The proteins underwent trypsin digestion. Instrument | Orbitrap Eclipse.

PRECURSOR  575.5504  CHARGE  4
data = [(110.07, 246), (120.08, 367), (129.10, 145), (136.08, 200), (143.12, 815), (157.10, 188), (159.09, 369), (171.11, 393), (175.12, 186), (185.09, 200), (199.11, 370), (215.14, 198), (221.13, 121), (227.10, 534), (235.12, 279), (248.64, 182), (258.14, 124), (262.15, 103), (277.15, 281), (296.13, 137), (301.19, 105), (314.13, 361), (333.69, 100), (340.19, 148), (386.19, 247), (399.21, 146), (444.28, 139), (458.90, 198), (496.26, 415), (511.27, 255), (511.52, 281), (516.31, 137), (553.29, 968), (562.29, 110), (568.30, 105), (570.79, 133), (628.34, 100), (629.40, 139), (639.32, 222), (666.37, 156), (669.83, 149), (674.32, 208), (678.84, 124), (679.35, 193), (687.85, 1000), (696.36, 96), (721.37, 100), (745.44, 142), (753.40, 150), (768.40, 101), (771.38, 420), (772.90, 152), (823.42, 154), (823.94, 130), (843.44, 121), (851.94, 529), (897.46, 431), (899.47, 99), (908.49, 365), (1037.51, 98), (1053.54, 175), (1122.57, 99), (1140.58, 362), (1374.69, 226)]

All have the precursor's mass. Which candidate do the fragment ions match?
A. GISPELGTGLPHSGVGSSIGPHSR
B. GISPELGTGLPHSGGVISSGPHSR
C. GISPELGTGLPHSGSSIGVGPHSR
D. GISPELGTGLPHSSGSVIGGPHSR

A, i.e. GISPELGTGLPHSGVGSSIGPHSR.

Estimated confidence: high, 99%
What each peak is: H immonium = 110.07 | GV-CO internal = 129.10 | a(2) = 143.12 | GV internal = 157.10 | b(2) = 171.11 | y(1) = 175.12 | SP internal = 185.09 | PE-CO internal = 199.11 | PE internal = 227.10 | PH internal = 235.12 | y(4) 2+ = 248.64 | b(3) = 258.14 | y(2) = 262.15 | y(5) 2+ = 277.15 | SPE-H2O internal = 296.13 | SPE internal = 314.13 | y(6) 2+ = 333.69 | PEL internal = 340.19 | y(3) = 399.21 | y(14) 3+ = 458.90 | y(4) = 496.26 | y(21) 4+ = 511.27 | y(21) 4+ iso1 = 511.52 | y(5) = 553.29 | y(18) 3+ = 568.30 | y(12) 2+ = 570.79 | y(13) 2+ = 639.32 | y(6) = 666.37 | y(14)-H2O 2+ = 678.84 | y(14)-H2O 2+ iso1 = 679.35 | y(14) 2+ = 687.85 | b(16)-H2O 2+ = 721.37 | y(7) = 753.40 | y(16) 2+ = 772.90 | y(17) 2+ = 823.42 | y(18) 2+ = 851.94 | y(9) = 897.46 | y(19)-H2O 2+ = 899.47 | y(19) 2+ = 908.49 | y(11) = 1053.54 | y(12)-H2O = 1122.57 | y(12) = 1140.58 | y(14) = 1374.69